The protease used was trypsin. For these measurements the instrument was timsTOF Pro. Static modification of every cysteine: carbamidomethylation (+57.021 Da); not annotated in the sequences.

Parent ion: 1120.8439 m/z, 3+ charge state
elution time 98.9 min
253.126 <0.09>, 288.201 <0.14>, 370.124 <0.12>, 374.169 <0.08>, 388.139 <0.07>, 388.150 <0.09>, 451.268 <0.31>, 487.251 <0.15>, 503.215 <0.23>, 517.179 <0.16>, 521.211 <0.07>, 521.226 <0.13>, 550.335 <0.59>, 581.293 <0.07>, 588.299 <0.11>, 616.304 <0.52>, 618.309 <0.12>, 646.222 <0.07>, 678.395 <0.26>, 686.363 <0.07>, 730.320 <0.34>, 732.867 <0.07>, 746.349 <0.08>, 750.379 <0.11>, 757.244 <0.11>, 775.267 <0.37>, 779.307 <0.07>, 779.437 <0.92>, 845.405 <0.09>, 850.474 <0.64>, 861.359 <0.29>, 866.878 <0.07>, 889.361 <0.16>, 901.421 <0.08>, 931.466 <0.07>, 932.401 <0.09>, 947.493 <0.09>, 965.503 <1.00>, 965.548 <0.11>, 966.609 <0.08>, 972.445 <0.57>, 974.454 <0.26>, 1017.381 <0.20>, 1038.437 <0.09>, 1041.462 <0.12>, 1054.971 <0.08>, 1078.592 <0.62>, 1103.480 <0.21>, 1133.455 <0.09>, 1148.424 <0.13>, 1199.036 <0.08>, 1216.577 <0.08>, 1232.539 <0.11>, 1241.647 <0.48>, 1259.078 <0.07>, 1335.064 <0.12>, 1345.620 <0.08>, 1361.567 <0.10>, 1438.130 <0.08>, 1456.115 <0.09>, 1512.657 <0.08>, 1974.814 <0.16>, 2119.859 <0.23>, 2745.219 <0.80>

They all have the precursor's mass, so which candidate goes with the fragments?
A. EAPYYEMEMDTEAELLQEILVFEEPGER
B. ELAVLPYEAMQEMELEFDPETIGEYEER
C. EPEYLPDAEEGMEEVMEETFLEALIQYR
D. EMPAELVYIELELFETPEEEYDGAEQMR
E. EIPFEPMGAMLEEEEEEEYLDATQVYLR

Chosen: E (EIPFEPMGAMLEEEEEEEYLDATQVYLR). The b and y ions that match come to 0 for A, 0 for B, 2 for C, 1 for D and 20 for E.

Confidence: firm
Identified fragments: 965.503 -> y8+; 779.437 -> y6+; 2745.219 -> y23+; 850.474 -> y7+; 1078.592 -> y9+; 550.335 -> y4+; 972.445 -> b9+; 616.304 -> b5+; 1241.647 -> y10+; 451.268 -> y3+; 678.395 -> y5+; 2119.859 -> b18+; 503.215 -> int(MLEE); 1103.480 -> b10+; 517.179 -> int(EEEE); 487.251 -> b4+; 288.201 -> y2+; 521.226 -> int(EYLD); 588.299 -> a5+; 750.379 -> y12++; 947.493 -> y8-H2O+; 1345.620 -> b12+; 901.421 -> b8+; 374.169 -> int(PFE); 1216.577 -> b11+; 1259.078 -> y21++